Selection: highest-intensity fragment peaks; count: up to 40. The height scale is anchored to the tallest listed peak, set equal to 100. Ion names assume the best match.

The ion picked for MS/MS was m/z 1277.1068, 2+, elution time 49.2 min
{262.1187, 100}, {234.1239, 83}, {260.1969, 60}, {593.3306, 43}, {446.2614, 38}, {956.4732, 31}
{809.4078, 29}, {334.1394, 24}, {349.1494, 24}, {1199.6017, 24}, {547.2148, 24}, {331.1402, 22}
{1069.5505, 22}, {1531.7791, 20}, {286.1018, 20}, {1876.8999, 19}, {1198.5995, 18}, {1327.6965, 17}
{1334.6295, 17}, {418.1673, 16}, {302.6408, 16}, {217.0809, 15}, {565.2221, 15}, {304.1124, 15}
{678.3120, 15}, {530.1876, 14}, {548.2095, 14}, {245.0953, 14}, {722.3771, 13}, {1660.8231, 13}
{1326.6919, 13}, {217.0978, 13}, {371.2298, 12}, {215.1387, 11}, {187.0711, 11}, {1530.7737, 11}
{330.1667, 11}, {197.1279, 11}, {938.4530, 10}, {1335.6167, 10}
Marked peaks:
260.1969  y2
446.2614  y4
593.3306  y5
722.3771  y6
809.4078  y7
956.4732  y8
1069.5505  y9
1198.5995  y10
1326.6919  y11
1530.7737  y13
938.4530  y16(2+)
262.1187  b2
349.1494  b3
565.2221  b5
678.3120  b6
371.2298  y3-18
245.0953  b2-17
331.1402  b3-18
418.1673  b4-18
547.2148  b5-18
234.1239  a2
187.0711  internal EG
197.1279  internal LT-18
215.1387  internal LT
217.0809  internal SE
286.1018  internal SSE-18
304.1124  internal SSE
330.1667  internal SEL
334.1394  internal EGF
1199.6017  y10 13C
1327.6965  y11 13C
First choice: NFSSELTDEGFKEIFSEFGEIK, probability 0.99
Modifications: none
Mass error: +1.2 ppm
Bonds covered: 14 of 21
Taxon: Echinococcus multilocularis
Measured neutral mass: 2552.199 Da

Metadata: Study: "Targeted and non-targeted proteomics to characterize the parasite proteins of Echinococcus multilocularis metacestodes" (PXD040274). This sample is of Echinococcus multilocularis origin. Experimental condition: material: metacestode vesicle tissue; method: nanoLC C18, Q Exactive, data-dependent label-free. Proteins were proteolysed with trypsin. MS2 fragmentation method: HCD.